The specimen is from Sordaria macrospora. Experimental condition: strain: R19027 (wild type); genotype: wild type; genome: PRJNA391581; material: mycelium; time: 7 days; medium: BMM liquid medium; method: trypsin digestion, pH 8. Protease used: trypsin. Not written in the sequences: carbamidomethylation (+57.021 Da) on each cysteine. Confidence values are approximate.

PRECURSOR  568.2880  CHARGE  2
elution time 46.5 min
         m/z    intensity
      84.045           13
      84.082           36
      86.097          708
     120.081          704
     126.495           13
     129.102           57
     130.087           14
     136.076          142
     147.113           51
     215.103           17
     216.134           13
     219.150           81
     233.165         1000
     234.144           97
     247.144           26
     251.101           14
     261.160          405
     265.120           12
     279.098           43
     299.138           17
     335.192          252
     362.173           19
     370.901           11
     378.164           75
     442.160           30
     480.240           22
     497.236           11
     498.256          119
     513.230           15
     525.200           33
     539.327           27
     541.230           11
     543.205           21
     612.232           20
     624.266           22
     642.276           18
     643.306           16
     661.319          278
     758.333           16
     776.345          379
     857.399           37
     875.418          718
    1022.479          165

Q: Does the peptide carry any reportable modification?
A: No, none.

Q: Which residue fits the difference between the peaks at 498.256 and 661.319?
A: The gap is 163.063, which matches tyrosine (Y), residue mass 163.063.

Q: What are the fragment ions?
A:
147.113: y1+
234.144: y2+
335.192: y3+
498.256: y4+
661.319: y5+
776.345: y6+
875.418: y7+
1022.479: y8+
261.160: b2+
129.102: y1-H2O+
130.087: y1-NH3+
216.134: y2-H2O+
480.240: y4-H2O+
643.306: y5-H2O+
758.333: y6-H2O+
857.399: y7-H2O+
233.165: a2+
215.103: int(VD)
219.150: int(FV-CO)
247.144: int(FV)
251.101: int(DY-CO)
265.120: int(YT)
279.098: int(DY)
362.173: int(FVD)
378.164: int(VDY)
442.160: int(DYY)
541.230: int(VDYY)
543.205: int(DYYT)
84.082: imm. K-NH3
86.097: imm. L/I
120.081: imm. F
136.076: imm. Y

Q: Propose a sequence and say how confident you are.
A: LFVDYYTSK
How sure: near certain
Not ruled out: none

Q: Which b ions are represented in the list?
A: b2.